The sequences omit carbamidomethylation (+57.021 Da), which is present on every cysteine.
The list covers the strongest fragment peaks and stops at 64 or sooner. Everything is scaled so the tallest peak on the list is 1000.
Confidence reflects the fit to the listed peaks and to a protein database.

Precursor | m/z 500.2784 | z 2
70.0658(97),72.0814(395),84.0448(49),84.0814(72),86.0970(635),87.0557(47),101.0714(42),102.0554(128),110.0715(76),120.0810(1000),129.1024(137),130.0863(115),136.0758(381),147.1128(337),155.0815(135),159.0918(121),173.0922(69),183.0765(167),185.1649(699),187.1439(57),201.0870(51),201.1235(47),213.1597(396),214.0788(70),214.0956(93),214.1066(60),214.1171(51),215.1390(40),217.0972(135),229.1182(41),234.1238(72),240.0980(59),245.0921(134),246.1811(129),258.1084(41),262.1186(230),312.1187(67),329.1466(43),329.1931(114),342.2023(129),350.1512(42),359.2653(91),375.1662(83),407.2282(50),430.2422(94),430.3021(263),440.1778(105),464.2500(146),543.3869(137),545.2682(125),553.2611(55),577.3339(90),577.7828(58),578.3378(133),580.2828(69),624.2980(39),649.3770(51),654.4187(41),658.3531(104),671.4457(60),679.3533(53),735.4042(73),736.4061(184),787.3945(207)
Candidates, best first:
1) IVELDTPGR, probability 99%
Formula: C43H74N12O15; Cleavages seen: 5 of 8; Residues whose order the peaks leave open: I1-V2, P7-R9
Explained peaks: 70.0658: imm. P; 72.0814: imm. V; 84.0448: imm. E-H2O; 86.0970: imm. L/I; 102.0554: imm. E; 185.1649: a2; 213.1597: b2; 329.1931: y3; 342.2023: b3; 430.2422: y4; 545.2682: y5; 658.3531: y6; 787.3945: y7

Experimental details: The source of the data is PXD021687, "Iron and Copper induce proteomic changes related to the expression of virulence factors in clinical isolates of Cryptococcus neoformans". The sample derives from Cryptococcus neoformans VNI. The sample: strain: clinical isolate 2807 (VNI); material: cytoplasmic protein extract of yeast cells; medium: minimal medium. Peptides were produced with trypsin as the protease. Instrument of acquisition: Q Exactive HF.